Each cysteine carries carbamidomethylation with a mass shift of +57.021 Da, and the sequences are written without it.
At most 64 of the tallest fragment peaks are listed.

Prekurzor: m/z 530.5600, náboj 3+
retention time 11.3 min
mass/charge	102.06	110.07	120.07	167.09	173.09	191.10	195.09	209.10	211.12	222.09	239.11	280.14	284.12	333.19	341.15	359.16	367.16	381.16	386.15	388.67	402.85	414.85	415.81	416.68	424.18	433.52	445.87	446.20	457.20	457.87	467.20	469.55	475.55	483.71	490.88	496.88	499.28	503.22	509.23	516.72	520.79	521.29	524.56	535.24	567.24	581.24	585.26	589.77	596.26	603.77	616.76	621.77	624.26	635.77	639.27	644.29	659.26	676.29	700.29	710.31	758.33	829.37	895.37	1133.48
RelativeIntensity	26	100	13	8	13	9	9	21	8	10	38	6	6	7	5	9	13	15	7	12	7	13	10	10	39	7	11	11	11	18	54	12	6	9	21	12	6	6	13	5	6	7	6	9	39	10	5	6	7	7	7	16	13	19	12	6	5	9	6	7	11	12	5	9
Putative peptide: THM(ox)THHAVSDHEAT - high
Molecular formula: C64H96N22O24S
Theoretical neutral mass: 1588.6689 Da
Cleavages seen: 11 of 13
Residues the ladder does not order: T4-H5, S9-D10
Peak labels:
* 110.07 = imm. H
* 567.24 = b10^2+
* 239.11 = b2
* 102.06 = y1-H2O
* 209.10 = internal HA
* 635.77 = b11^2+
* 381.16 = b6^2+
* 509.23 = prec-CH4SO^3+
* 624.26 = b5
* 173.09 = y2-H2O
* 120.07 = y1
* 496.88 = y13^3+
* 829.37 = y8
* 457.20 = y4
* 758.33 = y7
* 416.68 = b7^2+
* 191.10 = y2
* 676.29 = y12^2+
* 483.71 = y9^2+
* 1133.48 = b10
* 211.12 = a2
* 596.26 = a5
* 386.15 = b3
* 644.29 = y12-CH4SO^2+
* 700.29 = b12^2+
* 524.56 = prec-H2O^3+
* 659.26 = y6

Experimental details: This one is from Homo sapiens. Experimental condition: strain: JY; material: cells; extract: HLA class I bound peptides (immunoprecipitation); method: Q Exactive. The fragmentation method was HCD.